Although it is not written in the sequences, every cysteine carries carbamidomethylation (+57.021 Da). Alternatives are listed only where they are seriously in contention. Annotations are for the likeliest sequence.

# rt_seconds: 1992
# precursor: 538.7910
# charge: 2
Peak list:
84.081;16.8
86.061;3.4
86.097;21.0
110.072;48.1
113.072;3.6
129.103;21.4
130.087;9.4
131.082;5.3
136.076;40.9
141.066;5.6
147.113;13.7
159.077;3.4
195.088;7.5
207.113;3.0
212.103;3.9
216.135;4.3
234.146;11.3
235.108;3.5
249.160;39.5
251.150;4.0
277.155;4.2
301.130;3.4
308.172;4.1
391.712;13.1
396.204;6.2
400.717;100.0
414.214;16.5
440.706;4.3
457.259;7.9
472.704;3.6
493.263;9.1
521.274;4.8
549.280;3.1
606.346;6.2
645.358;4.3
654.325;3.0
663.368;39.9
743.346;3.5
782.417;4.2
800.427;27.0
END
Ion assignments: {"y1+ +K": 147.113, "y2+ +S": 234.146, "y5+ +TGT": 493.263, "y6+ +L": 606.346, "y7+ +G": 663.368, "y8+ +H": 800.427, "y8++": 400.717, "y9++ +I": 457.259, "b2+ +YI": 277.155, "b3+ +H": 414.214, "y1-H2O+": 129.103, "y1-NH3+": 130.087, "y2-H2O+": 216.135, "y7-H2O+": 645.358, "y8-H2O+": 782.417, "y8-H2O++": 391.712, "b3-H2O+": 396.204, "a2+": 249.160, "int(TG-CO)": 131.082, "int(TG-H2O)": 141.066, "int(TG)": 159.077, "int(HG)": 195.088, "int(IH)": 251.150, "int(IHG)": 308.172, "imm. K-NH3": 84.081, "imm. L/I": 86.097, "imm. H": 110.072, "imm. Y": 136.076}
Suggested sequence: YIHGLTGTSK
How sure: very strong
Chemical formula: C48H77N13O15
Theoretical neutral mass: 1075.5662 Da
Bonds covered: 7 of 9
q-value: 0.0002
Protein: Outer membrane protein beta-barrel domain-containing protein (PBR_0903, D8DVA3)
Protein's organism: Segatella baroniae

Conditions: Species: Segatella baroniae B14. Sample conditions: strain: B14; material: cells; medium: M2-B. Digestion enzyme: trypsin. Mass spectrometer: Q Exactive HF. Fragmentation method: HCD.